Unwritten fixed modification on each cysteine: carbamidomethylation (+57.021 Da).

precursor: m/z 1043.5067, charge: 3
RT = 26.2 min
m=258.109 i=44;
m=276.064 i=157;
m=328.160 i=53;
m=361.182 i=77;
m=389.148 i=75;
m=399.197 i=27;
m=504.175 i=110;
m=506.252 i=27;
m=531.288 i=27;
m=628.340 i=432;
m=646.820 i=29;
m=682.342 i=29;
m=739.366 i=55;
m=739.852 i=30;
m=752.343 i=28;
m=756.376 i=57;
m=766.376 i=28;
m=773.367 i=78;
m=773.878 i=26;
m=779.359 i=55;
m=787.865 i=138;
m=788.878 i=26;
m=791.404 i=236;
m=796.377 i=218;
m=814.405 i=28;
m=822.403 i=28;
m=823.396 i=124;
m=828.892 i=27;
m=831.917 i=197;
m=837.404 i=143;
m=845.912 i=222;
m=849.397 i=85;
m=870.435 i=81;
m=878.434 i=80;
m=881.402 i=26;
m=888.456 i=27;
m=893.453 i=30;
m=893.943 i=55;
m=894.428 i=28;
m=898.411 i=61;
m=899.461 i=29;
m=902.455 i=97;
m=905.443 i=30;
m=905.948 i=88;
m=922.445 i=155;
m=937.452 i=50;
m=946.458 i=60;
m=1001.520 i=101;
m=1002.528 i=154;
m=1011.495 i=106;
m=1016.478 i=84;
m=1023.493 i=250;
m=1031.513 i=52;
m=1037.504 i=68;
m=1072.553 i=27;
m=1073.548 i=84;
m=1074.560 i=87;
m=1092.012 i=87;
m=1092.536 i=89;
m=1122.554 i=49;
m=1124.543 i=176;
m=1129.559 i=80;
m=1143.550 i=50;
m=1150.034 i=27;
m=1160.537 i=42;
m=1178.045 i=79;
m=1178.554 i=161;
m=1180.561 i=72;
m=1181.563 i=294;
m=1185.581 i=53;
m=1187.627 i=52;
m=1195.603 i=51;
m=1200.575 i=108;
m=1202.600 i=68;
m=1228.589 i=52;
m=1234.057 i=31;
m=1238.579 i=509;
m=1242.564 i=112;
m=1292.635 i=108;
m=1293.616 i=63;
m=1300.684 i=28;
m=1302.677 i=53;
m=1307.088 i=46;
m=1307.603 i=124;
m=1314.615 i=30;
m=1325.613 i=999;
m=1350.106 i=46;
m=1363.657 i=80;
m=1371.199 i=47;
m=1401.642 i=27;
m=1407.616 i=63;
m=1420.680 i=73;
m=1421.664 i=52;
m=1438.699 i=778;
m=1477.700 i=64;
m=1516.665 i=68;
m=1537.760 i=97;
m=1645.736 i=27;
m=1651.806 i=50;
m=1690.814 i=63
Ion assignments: 361.182: y3 +ADR | 531.288: y5 +GI | 628.340: y6 +P | 791.404: y7 +Y | 922.445: y8 +M | 1023.493: y9 +T | 1124.543: y10 +T | 1181.563: y11 +G | 1238.579: y12 +G | 1325.613: y13 +S | 1438.699: y14 +L | 1537.760: y15 +V | 1651.806: y16 +N | 276.064: b2 +CD | 389.148: b3 +I | 504.175: b4 +D | 773.367: b6 +IR | 1016.478: b8 +KD | 1129.559: b9 +L | 1292.635: b10 +Y | 646.820: b10^2 | 1363.657: b11 +A | 682.342: b11^2 | 1477.700: b12 +N | 739.366: b12^2 | 796.377: b13^2 +N | 1690.814: b14 +V | 845.912: b14^2 | 902.455: b15^2 +L | 1307.603: y13-H2O | 1420.680: y14-H2O | 1421.664: y14-NH3 | 787.865: b13-NH3^2 | 837.404: b14-NH3^2 | 893.453: b15-H2O^2 | 893.943: b15-NH3^2 | 937.452: b16-NH3^2 | 1242.564: b22-NH3^2 | 1037.504: parent-H2O^3 | 328.160: int(NNV) | 399.197: int(ANNV)
What it could be:
* CDIDIRKDLYANNVLSGGTTMYPGIADR (prob. 99%)
Mods: only the fixed ones
Monoisotopic mass: 3127.5067 Da
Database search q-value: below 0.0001

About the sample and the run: This sample is of Homo sapiens origin. Tumor lysates were ultracentrifuged and about 60 mg protein was immunoprecipitated with HA-agarose. Eluates in 8M urea were TCA-precipitated, reduced, alkylated, trypsin-digested and C18-desalted. Technical duplicates were run on Easy nLC 1200 with Q Exactive HF. The sample: material: cell-derived xenograft tumor; extract: HA-agarose immunoprecipitate, tryptic digest. Digestion of the proteins employed trypsin. Spectra were recorded on Q Exactive HF using HCD fragmentation.